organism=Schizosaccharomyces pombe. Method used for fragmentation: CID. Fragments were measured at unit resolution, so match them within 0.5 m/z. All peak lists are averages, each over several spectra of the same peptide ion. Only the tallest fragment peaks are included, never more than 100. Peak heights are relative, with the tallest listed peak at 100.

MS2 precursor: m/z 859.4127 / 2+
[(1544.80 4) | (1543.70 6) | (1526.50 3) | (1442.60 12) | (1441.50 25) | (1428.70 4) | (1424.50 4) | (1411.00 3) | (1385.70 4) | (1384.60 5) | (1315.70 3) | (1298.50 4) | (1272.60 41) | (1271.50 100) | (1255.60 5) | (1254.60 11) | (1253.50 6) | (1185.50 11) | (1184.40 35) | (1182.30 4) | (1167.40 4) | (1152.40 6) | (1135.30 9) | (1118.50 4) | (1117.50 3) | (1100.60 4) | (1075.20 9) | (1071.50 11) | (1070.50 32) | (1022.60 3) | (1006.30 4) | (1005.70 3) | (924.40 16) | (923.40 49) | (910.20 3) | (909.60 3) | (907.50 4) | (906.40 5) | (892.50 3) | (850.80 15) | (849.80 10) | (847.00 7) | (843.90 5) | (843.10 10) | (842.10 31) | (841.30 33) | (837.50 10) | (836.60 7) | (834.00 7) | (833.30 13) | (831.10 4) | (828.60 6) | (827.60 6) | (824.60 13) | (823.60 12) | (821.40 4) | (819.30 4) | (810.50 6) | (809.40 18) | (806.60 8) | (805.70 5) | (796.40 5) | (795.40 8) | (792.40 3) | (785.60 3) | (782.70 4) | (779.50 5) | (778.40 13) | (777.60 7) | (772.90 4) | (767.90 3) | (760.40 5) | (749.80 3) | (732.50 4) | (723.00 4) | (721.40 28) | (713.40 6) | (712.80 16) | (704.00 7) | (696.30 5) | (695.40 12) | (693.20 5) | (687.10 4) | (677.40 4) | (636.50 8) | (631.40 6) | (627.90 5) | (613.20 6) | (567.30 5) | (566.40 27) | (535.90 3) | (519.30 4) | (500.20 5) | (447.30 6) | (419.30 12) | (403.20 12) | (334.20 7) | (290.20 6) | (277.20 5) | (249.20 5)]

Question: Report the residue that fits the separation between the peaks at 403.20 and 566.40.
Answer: A gap of 163.20 fits tyrosine (Y), residue mass 163.06.

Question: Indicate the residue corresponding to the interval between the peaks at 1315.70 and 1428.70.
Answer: Difference 113.00, in line with leucine or isoleucine (L/I) (residue mass 113.08).

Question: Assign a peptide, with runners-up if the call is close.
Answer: YIGISNFNNEYLDR
Probability correct: 99%
Could also be: none

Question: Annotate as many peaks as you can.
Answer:
y2 290.20
y3 403.20
y4 566.40
y5 695.40
y6 809.40
y7 923.40
y8 1070.50
y9 1184.40
y10 1271.50
y10^2 636.50
y11 1384.60
y12^2 721.40
b2 277.20
b3 334.20
b4 447.30
b7 795.40
b11 1315.70
b12 1428.70
b13 1543.70
y5-H2O 677.40
y6-NH3 792.40
y7-NH3 906.40
y9-NH3 1167.40
y10-H2O 1253.50
y10-NH3 1254.60
b6-NH3 631.40
b7-NH3 778.40
b8-NH3 892.50
b11-NH3 1298.50
a2 249.20
a4 419.30
y4 M+1 567.30
y5 M+1 696.30
b7-NH3 M+1 779.50
b7 M+1 796.40
y6 M+1 810.50
y7 M+1 924.40
y8 M+1 1071.50
y9 M+1 1185.50
y10-NH3 M+1 1255.60
y10 M+1 1272.60
y11 M+1 1385.70
b13 M+1 1544.80

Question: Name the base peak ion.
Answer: The ion at m/z 1271.50 is y10, corresponding to the last 10 residues (SNFNNEYLDR), charge 1+.

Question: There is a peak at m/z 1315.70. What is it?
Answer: You are looking at b11 at m/z 1315.70, which corresponds to the first 11 residues (YIGISNFNNEY), charge 1+.